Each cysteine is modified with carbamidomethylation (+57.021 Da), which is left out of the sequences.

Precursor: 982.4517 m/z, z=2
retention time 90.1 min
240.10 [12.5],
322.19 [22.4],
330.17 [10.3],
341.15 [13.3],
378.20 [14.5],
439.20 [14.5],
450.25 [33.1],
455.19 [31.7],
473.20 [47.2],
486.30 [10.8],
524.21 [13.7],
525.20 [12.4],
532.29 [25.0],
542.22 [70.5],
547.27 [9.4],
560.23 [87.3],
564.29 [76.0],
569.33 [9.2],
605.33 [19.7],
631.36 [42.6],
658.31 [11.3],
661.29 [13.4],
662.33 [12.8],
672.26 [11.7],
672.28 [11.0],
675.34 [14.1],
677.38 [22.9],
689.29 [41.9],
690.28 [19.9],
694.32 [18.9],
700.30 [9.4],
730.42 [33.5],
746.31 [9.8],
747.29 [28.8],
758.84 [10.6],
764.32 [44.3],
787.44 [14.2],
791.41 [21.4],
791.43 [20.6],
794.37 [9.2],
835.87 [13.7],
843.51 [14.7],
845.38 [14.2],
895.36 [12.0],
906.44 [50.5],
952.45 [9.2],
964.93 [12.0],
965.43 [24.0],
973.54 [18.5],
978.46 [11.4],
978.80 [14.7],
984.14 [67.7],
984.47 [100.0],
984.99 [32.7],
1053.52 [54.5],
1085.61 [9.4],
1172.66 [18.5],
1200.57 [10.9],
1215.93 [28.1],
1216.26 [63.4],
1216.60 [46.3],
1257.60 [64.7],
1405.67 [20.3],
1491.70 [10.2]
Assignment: [+42.0106]-SQTNSFGFFDNINQFR - 99%
Modifications: acetylation on the N-terminus
Formula: C88H122N24O28
Calculated monoisotopic mass: 1962.8860 Da
Share of listed intensity explained: 51%
Backbone bonds with an ion: 11 of 15
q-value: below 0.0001
Protein match: Integral membrane protein (B3G3X3)
Residues: 2-17
Observed mass: 1962.889 Da
Order not fixed by the main ion series: S1-N4, F15-R16
Assignments: y2 = 322.19 | y3 = 450.25 | y4 = 564.29 | y5 = 677.38 | y6 = 791.41 | y7 = 906.44 | y8 = 1053.52 | y9 = 1200.57 | y10 = 1257.60 | y12 = 1491.70 | b4 = 473.20 | b5 = 560.23 | b7 = 764.32 | y4-NH3 = 547.27 | y11-NH3²⁺ = 694.32 | y13-H2O²⁺ = 794.37 | y14-NH3²⁺ = 845.38 | b2-H2O = 240.10 | b3-H2O = 341.15 | b4-H2O = 455.19 | b5-H2O = 542.22 | b6-H2O = 689.29 | b6-NH3 = 690.28 | b7-H2O = 746.31 | b7-NH3 = 747.29 | internal SFGF = 439.20 | internal FFDN = 524.21

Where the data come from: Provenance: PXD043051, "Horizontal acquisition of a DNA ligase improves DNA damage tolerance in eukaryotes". The sample comes from Adineta vaga. Experimental condition: material: whole animal soluble protein extract. Protease used: trypsin. The instrument was timsTOF Pro.